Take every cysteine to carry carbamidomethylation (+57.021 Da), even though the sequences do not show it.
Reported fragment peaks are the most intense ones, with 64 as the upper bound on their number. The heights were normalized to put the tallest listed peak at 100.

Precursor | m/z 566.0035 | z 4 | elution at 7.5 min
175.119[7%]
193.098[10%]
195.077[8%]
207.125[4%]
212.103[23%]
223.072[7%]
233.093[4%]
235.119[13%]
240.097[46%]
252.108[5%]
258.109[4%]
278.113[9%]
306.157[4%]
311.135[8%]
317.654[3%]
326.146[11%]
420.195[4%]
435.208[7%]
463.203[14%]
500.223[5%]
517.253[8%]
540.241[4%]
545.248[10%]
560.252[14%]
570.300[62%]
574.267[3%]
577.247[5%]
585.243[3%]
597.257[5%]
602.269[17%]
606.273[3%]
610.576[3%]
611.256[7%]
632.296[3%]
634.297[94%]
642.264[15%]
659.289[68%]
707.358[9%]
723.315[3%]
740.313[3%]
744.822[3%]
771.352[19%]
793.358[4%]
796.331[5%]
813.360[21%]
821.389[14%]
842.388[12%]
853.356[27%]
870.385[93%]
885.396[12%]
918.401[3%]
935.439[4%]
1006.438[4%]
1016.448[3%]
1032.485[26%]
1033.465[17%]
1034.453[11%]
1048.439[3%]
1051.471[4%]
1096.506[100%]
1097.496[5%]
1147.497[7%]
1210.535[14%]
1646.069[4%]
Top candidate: EQAPHGGPGGYNPNNHPNM[Oxidation]TR (very high)
Modified residues: oxidation on M19 | Chemical formula: C93H137N33O32S | Backbone bonds with an ion: 10 of 20 | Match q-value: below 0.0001 | Source protein: COP9 signalosome complex subunit 6 (SMACR_07365, A0A8S8ZQD8)
Fragment assignments:
y1 175.119
internal PH-28 207.125
y3^2 212.103
internal PH 235.119
b2-18 240.097
internal NH 252.108
b2 258.109
internal YN 278.113
internal APH 306.157
b3-18 311.135
y5^2 317.654
internal NPN 326.146
internal PNNH 463.203
y8^2 500.223
y9-17^2 540.241
b5-18 545.248
y5-64 570.300
y10-17^2 597.257
b6-18 602.269
y5 634.297
b7-18 659.289
y6-64 707.358
y6 771.352
b9-18 813.360
b10-18 870.385
y7 885.396
y17^2 918.401
y8-64 935.439
b11-18 1033.465
b11 1051.471
y9 1096.506
b12-18 1147.497
y10 1210.535

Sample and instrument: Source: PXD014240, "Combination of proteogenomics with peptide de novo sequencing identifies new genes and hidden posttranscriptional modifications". The sample originates from Sordaria macrospora. Experimental condition: strain: R19027 (wild type); genotype: wild type; genome: PRJNA391581; material: mycelium; time: 7 days; medium: BMM liquid medium; method: trypsin digestion, pH 8. The sample was digested using trypsin.